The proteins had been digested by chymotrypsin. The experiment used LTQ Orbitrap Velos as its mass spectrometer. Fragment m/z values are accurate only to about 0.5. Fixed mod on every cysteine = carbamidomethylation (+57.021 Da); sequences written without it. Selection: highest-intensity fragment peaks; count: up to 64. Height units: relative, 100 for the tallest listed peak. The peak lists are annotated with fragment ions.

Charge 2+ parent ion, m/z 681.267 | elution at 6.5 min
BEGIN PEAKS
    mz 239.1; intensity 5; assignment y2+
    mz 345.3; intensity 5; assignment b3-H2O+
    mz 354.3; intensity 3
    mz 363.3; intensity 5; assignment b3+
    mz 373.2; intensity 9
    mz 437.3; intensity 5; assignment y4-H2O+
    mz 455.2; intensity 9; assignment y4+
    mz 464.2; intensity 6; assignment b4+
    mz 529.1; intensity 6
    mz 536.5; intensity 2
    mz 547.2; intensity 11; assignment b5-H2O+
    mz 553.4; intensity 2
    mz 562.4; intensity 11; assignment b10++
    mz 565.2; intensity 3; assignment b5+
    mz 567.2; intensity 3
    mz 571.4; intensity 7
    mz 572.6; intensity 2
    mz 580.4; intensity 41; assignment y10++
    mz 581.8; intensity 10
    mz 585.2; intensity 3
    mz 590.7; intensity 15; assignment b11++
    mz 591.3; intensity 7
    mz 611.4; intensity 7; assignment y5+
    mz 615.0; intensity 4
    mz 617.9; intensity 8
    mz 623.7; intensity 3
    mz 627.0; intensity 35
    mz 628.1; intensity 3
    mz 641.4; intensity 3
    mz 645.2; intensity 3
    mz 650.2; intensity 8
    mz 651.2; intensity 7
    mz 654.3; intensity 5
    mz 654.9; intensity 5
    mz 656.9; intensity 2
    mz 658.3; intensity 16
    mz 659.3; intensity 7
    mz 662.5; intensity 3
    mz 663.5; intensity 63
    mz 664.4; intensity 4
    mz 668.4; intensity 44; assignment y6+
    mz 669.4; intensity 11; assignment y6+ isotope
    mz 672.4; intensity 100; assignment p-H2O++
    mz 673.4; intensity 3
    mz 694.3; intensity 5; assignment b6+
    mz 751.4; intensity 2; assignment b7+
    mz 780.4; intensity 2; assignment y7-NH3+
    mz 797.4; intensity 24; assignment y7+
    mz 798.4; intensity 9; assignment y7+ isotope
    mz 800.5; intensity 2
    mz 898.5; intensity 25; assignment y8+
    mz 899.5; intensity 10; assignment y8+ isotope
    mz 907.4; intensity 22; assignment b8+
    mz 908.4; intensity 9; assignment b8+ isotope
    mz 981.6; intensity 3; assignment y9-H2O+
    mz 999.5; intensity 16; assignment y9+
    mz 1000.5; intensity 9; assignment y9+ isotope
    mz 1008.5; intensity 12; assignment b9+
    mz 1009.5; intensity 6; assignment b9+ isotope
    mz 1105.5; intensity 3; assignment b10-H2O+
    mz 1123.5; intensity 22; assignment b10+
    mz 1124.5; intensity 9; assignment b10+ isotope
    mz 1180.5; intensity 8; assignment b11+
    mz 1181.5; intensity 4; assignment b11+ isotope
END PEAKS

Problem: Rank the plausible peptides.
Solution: DSCTTEGRTDGY, probability 99%

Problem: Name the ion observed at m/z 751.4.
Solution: Peak at m/z 751.4, assigned b7+: the first 7 residues (DSCTTEG), charge 1+.

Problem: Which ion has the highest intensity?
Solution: Assignment for m/z 672.4: p-H2O++, i.e. the whole peptide after loss of water.

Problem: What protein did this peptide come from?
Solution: 72 kDa type IV collagenase (MMP2, P08253), residues 303 to 314.

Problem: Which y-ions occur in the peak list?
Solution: y2, y4, y5, y6, y7, y8, y9 and y10.